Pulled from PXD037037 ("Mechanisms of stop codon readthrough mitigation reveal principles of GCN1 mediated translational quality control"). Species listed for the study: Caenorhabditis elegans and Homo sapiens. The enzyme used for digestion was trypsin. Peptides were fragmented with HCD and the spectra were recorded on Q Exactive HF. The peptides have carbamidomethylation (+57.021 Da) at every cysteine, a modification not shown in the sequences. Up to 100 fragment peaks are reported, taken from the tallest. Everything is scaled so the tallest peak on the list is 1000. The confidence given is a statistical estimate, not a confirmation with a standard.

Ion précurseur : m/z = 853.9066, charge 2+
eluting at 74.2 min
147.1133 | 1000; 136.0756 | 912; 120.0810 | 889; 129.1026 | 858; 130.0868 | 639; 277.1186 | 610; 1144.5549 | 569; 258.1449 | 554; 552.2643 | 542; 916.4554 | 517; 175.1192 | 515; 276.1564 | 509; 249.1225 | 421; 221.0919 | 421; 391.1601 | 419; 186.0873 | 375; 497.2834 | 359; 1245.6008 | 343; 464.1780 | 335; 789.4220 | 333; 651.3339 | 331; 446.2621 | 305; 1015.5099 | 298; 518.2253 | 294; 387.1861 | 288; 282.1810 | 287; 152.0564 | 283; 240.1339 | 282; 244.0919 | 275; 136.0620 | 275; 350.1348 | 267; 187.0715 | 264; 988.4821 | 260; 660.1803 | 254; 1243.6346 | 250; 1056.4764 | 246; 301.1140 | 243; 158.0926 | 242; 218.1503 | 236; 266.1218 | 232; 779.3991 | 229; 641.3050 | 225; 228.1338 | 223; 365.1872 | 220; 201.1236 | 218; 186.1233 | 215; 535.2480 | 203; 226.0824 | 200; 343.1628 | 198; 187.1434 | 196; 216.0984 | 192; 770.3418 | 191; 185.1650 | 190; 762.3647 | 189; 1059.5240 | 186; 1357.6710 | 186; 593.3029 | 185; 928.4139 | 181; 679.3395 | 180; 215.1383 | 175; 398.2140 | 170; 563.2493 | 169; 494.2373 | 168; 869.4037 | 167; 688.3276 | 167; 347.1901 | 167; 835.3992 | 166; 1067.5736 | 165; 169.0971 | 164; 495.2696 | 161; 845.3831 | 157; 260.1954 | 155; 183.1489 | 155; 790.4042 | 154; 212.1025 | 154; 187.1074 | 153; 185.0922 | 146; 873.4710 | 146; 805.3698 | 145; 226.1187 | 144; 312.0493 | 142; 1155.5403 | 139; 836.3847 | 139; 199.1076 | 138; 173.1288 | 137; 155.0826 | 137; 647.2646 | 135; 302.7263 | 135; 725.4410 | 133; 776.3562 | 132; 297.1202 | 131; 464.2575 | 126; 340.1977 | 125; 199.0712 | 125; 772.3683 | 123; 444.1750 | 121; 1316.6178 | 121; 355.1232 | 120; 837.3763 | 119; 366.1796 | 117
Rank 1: YGENVEVHQVFEEK, very strong, 99%
Mods: none
Calculated mass: 1705.7948 Da
Matched intensity: 45%
Backbone bonds with an ion: 12 of 13
Neutral mass: 1705.799 Da
Explained peaks: 147.11 (y1), 276.16 (y2), 552.26 (y4), 651.33 (y5), 779.40 (y6), 916.46 (y7), 1015.51 (y8), 1144.55 (y9), 1243.63 (y10), 1357.67 (y11), 679.34 (y11^2), 772.37 (y13^2), 221.09 (b2), 350.13 (b3), 464.18 (b4), 563.25 (b5), 928.41 (b8), 1056.48 (b9), 1155.54 (b10), 129.10 (y1-18), 130.09 (y1-17), 258.14 (y2-18), 387.19 (y3-18), 535.25 (y4-17), 762.36 (y6-17), 845.38 (precursor-17^2), 301.11 (int GEN), 343.16 (int ENV), 366.18 (int EVH), 494.24 (int EVHQ), 120.08 (immonium F), 136.08 (immonium Y)